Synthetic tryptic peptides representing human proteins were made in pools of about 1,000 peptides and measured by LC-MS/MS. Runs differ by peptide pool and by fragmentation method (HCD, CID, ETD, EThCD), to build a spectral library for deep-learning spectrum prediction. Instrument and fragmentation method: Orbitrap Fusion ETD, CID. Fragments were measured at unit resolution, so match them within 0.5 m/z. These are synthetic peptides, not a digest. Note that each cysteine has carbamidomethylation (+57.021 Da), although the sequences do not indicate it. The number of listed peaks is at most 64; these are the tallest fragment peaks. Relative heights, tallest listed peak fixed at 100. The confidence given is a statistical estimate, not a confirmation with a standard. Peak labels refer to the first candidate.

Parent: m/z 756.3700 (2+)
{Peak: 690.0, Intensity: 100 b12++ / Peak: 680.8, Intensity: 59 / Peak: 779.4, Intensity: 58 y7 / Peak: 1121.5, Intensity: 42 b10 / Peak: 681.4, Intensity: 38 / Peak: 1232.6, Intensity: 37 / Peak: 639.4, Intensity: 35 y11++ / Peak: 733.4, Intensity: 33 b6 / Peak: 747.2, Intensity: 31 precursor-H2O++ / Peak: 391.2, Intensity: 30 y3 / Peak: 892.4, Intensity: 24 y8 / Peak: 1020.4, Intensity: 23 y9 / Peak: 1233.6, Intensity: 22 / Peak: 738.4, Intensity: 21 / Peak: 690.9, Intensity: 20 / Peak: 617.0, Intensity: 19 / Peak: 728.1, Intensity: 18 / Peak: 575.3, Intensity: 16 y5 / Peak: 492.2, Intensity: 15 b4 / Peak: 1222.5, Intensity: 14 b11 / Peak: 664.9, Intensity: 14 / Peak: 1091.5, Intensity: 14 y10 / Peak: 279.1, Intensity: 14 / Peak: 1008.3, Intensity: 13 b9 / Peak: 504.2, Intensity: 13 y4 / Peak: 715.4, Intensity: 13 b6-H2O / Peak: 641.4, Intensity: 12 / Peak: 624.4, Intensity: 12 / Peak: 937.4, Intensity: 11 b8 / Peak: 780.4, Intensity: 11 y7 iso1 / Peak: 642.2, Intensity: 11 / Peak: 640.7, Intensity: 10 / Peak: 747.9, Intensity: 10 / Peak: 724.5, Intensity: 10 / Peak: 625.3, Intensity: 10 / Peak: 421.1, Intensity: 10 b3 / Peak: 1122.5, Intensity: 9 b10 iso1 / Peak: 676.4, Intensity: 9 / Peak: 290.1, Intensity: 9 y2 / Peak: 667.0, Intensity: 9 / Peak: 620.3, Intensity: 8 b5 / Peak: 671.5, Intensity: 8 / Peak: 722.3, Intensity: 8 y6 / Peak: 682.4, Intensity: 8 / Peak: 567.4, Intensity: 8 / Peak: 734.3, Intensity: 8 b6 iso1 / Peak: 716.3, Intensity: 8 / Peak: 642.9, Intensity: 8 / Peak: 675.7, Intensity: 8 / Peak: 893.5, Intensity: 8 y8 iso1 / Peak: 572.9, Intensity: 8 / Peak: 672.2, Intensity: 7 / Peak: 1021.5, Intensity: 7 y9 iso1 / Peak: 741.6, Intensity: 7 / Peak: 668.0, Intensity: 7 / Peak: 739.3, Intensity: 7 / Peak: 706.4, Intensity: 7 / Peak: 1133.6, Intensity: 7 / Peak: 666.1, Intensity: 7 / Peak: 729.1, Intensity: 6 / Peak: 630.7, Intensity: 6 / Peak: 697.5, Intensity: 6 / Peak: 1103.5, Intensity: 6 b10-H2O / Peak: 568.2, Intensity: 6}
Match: SFWAQLGM(ox)ALTRD, confident
Mods: oxidation on M8
Elemental formula: C67H102N18O20S
Theoretical neutral mass: 1510.7238 Da
Precursor error: +1.1 ppm
Peptide ends: one end was not made by the enzyme